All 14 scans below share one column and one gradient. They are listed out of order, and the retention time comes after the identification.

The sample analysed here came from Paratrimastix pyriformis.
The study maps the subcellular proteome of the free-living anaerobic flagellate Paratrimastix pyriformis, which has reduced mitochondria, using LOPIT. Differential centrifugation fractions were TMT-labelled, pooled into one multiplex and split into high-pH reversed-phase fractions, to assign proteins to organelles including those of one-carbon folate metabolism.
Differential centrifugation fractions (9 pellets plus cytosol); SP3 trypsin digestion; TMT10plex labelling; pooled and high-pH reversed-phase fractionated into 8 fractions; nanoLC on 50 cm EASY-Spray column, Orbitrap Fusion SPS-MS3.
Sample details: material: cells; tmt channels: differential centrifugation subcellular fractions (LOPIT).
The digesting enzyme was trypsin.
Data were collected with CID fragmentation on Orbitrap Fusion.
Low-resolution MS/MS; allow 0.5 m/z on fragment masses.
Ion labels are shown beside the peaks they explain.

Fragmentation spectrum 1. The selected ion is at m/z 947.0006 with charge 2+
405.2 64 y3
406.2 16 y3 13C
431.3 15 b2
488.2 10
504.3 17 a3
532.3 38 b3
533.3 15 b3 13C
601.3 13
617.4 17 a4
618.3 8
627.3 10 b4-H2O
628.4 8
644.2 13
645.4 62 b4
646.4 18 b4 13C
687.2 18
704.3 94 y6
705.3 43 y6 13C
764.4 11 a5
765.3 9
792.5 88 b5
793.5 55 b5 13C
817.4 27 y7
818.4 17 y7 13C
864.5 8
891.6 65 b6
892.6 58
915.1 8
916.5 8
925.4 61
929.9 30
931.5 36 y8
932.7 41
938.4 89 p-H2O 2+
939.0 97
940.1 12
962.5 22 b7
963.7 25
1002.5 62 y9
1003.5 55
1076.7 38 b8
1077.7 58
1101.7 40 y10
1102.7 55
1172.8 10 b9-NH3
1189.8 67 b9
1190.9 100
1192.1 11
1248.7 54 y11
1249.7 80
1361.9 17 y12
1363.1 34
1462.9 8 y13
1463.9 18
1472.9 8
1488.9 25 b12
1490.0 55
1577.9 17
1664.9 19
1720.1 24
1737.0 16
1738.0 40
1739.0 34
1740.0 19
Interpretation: [+229.1629]-SNTLFVANLPSDTER
Probability: 99%
Elution time: 105.4 minutes

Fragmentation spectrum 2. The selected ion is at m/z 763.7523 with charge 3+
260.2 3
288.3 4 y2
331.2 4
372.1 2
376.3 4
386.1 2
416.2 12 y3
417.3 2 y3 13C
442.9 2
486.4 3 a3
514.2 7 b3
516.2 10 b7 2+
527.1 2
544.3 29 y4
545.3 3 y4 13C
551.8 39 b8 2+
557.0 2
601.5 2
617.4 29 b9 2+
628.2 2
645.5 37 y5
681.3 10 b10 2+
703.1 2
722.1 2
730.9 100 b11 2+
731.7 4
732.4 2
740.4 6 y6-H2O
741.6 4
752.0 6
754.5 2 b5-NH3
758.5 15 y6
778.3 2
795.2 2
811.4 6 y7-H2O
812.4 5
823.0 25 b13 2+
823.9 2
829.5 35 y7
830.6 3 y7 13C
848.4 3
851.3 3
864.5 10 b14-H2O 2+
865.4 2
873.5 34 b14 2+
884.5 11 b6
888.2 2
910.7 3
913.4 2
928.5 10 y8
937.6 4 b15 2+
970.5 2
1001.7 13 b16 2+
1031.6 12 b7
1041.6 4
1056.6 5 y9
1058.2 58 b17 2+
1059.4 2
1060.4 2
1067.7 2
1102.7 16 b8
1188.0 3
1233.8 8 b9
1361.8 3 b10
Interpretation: [+229.1629]-VGQPC[+57.0215]LFAMQVALTQQLR
Probability: 99%
Elution time: 146.7 minutes

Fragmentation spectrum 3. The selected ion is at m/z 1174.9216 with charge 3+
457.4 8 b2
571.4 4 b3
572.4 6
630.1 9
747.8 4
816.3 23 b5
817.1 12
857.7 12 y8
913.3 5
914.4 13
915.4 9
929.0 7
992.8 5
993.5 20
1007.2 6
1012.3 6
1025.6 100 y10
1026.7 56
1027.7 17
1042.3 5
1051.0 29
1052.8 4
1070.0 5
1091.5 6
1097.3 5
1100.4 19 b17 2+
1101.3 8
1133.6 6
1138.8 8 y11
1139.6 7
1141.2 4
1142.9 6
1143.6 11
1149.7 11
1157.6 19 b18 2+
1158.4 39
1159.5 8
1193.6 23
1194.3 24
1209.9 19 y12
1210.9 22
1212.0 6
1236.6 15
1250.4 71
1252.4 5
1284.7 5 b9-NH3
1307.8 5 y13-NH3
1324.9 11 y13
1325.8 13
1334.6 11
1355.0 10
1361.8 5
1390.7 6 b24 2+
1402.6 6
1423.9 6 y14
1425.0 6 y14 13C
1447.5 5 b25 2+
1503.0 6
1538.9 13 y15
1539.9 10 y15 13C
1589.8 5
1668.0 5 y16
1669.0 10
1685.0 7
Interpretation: [+229.1629]-NLNMNPIFQVTC[+57.0215]GHEDVDALPAGGLPWATR
Probability: 99%
Elution time: 148.6 minutes

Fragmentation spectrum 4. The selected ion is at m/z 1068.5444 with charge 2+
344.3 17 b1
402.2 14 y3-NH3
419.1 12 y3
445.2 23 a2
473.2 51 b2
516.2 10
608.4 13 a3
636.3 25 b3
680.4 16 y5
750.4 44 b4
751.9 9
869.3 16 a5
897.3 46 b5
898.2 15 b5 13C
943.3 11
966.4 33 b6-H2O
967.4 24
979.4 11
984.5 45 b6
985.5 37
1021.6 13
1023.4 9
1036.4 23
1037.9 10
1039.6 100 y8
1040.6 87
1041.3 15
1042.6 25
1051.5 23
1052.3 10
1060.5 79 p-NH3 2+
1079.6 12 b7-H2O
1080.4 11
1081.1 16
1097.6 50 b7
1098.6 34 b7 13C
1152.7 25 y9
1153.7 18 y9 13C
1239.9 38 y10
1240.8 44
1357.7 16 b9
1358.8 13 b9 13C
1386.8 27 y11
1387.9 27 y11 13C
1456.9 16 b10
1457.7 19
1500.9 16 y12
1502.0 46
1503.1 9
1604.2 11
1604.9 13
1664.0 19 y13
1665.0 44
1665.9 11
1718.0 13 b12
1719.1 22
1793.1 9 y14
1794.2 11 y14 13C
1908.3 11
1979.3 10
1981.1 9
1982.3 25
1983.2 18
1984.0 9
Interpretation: [+229.1629]-NEYNFSLPYVFNPFR
Probability: 99%
Elution time: 158.6 minutes

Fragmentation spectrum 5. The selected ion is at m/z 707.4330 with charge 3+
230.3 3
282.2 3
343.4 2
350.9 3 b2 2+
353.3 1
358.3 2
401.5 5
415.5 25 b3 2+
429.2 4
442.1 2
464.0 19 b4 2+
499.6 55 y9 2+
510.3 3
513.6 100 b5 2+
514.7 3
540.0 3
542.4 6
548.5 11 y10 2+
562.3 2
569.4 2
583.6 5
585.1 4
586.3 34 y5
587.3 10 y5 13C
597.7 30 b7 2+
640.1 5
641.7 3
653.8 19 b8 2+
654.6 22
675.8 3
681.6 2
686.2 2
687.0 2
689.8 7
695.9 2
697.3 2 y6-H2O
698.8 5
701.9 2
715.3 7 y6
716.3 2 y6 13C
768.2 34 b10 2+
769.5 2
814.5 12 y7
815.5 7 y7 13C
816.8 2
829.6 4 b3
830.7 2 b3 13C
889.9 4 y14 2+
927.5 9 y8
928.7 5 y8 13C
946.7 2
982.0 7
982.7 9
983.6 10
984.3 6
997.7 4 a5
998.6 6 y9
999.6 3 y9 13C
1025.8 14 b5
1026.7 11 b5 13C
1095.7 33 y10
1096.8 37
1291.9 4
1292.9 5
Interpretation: [+229.1629]-LK[+229.1629]EPVPALVEPVNTR
Probability: 99%
Elution time: 98.9 minutes

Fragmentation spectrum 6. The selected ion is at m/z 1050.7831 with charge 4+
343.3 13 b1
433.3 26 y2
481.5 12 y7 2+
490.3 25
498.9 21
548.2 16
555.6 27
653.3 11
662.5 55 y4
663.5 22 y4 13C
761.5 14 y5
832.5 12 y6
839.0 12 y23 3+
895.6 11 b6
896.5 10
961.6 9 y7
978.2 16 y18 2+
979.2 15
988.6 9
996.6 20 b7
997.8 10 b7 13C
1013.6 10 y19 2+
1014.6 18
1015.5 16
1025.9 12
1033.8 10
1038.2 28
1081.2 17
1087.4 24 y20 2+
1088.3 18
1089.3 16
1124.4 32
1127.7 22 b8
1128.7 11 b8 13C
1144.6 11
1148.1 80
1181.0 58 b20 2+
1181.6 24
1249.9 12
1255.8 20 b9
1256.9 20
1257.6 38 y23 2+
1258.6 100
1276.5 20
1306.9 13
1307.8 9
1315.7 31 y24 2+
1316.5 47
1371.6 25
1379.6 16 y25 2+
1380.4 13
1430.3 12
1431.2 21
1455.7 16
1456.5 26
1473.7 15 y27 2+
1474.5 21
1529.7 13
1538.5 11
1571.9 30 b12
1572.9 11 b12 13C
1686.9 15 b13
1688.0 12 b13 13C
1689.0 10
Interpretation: [+229.1629]-LPVNNQTMQSTQDPMIFAGGDLAGSHSIVEAVNDGK[+229.1629]
Probability: 99%
Elution time: 136.9 minutes

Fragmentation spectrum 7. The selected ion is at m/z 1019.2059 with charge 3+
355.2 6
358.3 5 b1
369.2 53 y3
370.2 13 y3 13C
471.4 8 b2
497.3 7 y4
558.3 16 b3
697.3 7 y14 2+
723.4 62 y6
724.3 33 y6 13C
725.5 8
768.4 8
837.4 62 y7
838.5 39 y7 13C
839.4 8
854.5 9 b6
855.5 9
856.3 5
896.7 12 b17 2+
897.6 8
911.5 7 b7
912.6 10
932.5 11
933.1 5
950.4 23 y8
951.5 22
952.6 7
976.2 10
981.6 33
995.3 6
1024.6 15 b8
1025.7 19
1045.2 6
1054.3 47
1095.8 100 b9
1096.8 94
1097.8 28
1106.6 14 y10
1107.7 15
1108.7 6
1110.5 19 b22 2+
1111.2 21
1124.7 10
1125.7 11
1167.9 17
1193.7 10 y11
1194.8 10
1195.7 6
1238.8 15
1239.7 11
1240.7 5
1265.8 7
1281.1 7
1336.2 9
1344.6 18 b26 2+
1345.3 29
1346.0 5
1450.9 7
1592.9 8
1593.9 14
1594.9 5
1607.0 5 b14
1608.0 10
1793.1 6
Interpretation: [+229.1629]-QISPQAGLAPGDEIGGAASGVINPEQPPR
Probability: 99%
Elution time: 116.3 minutes

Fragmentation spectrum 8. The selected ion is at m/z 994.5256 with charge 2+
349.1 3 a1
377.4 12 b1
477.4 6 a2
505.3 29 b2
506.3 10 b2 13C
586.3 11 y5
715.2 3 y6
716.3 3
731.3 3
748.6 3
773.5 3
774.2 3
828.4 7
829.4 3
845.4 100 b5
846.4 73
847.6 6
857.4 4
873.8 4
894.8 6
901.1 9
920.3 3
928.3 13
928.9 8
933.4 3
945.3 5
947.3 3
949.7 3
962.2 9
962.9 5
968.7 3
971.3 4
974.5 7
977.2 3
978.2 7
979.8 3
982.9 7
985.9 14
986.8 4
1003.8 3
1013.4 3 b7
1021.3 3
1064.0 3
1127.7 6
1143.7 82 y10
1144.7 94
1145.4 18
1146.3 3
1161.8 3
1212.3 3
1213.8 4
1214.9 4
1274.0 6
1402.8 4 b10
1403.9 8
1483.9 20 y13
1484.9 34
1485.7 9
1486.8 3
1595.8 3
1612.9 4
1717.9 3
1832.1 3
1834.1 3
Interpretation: [+229.1629]-FQPQDPAFLEISNPR
Probability: 99%
Elution time: 120.2 minutes

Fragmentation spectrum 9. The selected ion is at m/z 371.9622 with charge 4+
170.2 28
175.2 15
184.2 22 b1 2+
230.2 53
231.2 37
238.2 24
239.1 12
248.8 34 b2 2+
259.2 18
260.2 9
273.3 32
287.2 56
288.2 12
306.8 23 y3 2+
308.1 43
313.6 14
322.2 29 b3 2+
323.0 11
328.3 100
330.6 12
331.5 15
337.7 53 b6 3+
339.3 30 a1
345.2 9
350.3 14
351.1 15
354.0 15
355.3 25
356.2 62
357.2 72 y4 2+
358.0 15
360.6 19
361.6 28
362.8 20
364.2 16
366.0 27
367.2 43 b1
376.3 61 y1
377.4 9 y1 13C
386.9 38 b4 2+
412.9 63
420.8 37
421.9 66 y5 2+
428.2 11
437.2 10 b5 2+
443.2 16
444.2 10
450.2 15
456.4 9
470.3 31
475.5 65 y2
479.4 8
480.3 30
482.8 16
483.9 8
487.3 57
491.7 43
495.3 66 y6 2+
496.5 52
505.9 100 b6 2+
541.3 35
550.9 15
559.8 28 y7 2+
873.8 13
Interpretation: [+229.1629]-HEFETHVK[+229.1629]
Probability: 99%
Elution time: 44.5 minutes

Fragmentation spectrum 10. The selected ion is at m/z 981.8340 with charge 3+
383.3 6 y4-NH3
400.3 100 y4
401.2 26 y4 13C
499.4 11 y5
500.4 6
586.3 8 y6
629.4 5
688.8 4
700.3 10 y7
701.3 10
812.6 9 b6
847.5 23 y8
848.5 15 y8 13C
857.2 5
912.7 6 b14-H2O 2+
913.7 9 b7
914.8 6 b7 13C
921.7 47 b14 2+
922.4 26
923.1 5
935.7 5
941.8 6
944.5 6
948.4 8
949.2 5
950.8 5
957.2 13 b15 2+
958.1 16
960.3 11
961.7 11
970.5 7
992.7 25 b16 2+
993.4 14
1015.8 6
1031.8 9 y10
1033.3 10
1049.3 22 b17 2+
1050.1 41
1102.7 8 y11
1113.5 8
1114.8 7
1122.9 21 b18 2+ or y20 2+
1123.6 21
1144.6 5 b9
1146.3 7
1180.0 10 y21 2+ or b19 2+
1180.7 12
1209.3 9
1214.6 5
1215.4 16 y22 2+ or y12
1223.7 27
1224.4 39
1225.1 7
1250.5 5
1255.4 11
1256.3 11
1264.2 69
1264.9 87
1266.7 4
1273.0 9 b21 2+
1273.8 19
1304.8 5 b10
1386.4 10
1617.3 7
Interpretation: [+229.1629]-QVGANLTC[+57.0215]AC[+57.0215]YFNLAALFNSVPGAR
Probability: 99%
Elution time: 168.2 minutes

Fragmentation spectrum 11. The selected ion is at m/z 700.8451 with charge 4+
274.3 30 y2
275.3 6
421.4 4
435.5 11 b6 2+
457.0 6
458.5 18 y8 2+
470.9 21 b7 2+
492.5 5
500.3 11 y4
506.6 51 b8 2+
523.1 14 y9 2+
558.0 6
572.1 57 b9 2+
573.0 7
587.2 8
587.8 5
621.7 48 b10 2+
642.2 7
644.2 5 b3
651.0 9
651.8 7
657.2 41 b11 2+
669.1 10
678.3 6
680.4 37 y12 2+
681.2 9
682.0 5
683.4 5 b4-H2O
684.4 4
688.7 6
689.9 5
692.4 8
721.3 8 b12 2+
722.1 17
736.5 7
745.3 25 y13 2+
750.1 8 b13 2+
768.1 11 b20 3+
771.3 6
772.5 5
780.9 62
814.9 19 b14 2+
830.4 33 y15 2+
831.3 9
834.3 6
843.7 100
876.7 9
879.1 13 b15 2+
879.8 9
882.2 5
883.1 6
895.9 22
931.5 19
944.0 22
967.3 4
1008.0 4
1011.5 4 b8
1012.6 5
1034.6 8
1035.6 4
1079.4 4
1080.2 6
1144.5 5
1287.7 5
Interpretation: [+229.1629]-REEGPAAAMVAEGEEEGAMRPEVR
Probability: 99%
Elution time: 78.7 minutes

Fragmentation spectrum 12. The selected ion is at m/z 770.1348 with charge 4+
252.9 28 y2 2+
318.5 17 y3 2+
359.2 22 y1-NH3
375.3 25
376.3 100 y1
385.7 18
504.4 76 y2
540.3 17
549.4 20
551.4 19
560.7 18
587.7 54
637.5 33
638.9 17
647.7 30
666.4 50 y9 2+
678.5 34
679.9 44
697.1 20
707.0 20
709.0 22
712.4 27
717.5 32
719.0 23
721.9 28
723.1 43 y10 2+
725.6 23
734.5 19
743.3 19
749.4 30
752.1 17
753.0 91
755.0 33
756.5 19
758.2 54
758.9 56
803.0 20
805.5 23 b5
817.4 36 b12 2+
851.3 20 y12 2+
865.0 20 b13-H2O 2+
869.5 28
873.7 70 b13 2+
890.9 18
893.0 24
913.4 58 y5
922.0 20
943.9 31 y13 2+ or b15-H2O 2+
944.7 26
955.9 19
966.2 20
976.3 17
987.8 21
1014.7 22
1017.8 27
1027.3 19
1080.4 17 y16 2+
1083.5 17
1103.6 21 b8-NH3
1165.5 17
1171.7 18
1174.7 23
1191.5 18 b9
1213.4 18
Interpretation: [+229.1629]-QC[+57.0215]TADIDSAWQQLGTFLYDMQK[+229.1629]
Probability: 99%
Elution time: 181.8 minutes

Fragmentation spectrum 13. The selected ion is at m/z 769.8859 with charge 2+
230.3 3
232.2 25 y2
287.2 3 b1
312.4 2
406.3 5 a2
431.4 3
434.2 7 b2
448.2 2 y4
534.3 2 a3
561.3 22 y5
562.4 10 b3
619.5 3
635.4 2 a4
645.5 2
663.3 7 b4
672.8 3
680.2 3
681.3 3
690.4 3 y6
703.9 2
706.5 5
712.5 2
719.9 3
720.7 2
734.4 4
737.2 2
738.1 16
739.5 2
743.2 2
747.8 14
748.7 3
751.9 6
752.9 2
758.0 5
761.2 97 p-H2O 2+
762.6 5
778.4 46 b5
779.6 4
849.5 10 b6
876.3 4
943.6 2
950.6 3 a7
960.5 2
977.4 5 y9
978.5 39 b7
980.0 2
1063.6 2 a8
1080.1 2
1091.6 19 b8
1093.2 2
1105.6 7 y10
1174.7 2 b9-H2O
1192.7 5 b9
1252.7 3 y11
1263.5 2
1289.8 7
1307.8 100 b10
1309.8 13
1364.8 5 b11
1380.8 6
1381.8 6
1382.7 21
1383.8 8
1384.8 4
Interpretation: [+229.1629]-GFQTDAEITDGR
Probability: 99%
Elution time: 75.1 minutes

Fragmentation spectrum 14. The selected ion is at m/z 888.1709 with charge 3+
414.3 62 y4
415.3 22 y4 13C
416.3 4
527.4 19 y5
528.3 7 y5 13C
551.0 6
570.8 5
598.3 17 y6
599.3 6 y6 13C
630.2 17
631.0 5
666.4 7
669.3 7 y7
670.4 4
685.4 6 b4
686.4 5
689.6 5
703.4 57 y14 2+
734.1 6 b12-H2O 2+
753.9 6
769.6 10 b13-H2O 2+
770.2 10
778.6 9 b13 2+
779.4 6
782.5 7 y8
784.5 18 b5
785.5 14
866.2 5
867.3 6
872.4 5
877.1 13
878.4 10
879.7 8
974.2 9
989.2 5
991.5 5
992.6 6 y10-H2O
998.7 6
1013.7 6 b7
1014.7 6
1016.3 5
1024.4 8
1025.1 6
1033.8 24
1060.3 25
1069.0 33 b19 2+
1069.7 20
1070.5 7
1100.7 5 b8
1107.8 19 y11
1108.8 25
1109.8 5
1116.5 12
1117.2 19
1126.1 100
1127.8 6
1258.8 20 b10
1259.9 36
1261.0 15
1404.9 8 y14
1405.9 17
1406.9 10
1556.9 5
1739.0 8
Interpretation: [+229.1629]-LQTLVTQSGTPEAPLDLAALPAAR
Probability: 99%
Elution time: 146.7 minutes